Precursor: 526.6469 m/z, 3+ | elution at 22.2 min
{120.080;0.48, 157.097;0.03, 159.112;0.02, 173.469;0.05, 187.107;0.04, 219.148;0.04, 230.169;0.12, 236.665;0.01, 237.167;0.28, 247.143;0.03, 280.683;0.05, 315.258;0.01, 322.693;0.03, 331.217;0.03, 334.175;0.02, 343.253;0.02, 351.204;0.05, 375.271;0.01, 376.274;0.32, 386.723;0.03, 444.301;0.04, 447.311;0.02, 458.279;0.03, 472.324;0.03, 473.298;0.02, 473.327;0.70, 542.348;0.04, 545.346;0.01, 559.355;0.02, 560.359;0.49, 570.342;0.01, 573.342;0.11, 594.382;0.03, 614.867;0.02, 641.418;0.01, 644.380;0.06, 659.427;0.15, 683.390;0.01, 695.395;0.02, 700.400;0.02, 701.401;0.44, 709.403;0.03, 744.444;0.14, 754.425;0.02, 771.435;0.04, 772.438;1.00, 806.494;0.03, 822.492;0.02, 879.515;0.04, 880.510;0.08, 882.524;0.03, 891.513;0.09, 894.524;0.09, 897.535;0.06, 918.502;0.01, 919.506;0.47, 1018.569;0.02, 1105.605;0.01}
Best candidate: (+229.16)-TIEAGAFVSPK(+229.16)
Assignment confidence: 99%
Molecular formula: C67[13C]8H122N14[15N]2O20
Matched intensity: 86%
Backbone bonds with an ion: 10 of 10
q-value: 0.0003
Stretches of unproven order: none
Peak assignments: 376.27 y1+ | 473.33 y2+ | 237.17 y2++ | 560.36 y3+ | 280.68 y3++ | 659.43 y4+ | 806.49 y5+ | 331.22 b1+ | 444.30 b2+ | 573.34 b3+ | 644.38 b4+ | 701.40 b5+ | 772.44 b6+ | 919.51 b7+ | 1018.57 b8+ | 1105.61 b9+ | 542.35 y3-H2O+ | 641.42 y4-H2O+ | 683.39 b5-H2O+ | 754.43 b6-H2O+ | 545.35 a3+ | 744.44 a6+ | 891.51 a7+ | 159.11 int VS-CO | 187.11 int VS | 219.15 int FV-CO | 247.14 int FV | 334.18 int FVS | 120.08 immonium F | 230.17 cleaved tag

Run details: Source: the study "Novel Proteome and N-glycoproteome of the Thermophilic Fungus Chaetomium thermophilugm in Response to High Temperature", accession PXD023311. Species of origin: Thermochaetoides thermophila. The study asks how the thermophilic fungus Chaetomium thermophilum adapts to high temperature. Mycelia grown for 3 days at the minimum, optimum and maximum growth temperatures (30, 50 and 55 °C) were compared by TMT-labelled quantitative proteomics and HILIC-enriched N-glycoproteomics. The sample: strain: CGMCC 3.17990; material: mycelium; medium: CCM medium; time: 3 days growth; temperature: 30, 50 and 55 °C mixed in one TMT set; fraction: 11. Protease used: trypsin. Instrument used: Q Exactive Plus. Fragmentation used: HCD.